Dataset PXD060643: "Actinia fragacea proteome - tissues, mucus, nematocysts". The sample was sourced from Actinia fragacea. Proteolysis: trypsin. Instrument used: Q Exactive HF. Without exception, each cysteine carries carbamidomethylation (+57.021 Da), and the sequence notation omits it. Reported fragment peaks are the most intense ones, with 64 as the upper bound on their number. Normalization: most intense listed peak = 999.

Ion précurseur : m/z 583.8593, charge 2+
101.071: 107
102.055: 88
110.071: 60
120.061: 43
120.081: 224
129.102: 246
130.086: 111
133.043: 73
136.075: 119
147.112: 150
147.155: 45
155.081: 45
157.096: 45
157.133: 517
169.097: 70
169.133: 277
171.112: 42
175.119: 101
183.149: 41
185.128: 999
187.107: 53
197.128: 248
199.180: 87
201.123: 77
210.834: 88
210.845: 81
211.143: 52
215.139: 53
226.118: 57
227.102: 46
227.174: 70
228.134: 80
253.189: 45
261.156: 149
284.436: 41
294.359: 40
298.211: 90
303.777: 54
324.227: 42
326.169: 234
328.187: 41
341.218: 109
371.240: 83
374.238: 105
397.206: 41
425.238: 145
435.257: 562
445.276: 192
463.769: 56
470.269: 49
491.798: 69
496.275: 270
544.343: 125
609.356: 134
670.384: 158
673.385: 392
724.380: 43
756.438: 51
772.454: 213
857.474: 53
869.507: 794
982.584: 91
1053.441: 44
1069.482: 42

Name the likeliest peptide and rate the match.
ALLPVEVALNK
Conf.: very high

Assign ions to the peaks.
185.128 b_2, 869.507 y_8, 435.257 y_8²⁺, 157.133 a_2, 673.385 y_6, 169.133 internal PV-CO, 496.275 internal PVEVA, 197.128 internal PV, 129.102 y_1-H2O, 326.169 internal PVE, 772.454 y_7, 445.276 y_4, 147.112 y_1, 261.156 y_2, 425.238 internal PVEV, 609.356 internal PVEVAL, 544.343 y_5, 130.086 y_1-NH3, 374.238 y_3, 982.584 y_9, 298.211 b_3, 102.055 E immonium, 199.180 internal LL-CO, 228.134 internal LN, 227.174 internal LL, 491.798 y_9²⁺, 211.143 internal LP, 324.227 internal LLP, 171.112 internal VA, 183.149 internal LP-CO, 328.187 y_6-H2O²⁺

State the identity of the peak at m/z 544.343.
The annotation at m/z 544.343 is y_5, which stands for the last 5 residues (VALNK), charge 1+.

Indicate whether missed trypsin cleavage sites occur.
Missed cleavages: none.

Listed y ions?
y1, y2, y3, y4, y5, y6, y7, y8 and y9.

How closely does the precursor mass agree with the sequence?
Since the calculated m/z is 583.8608, the error works out to -2.6 ppm.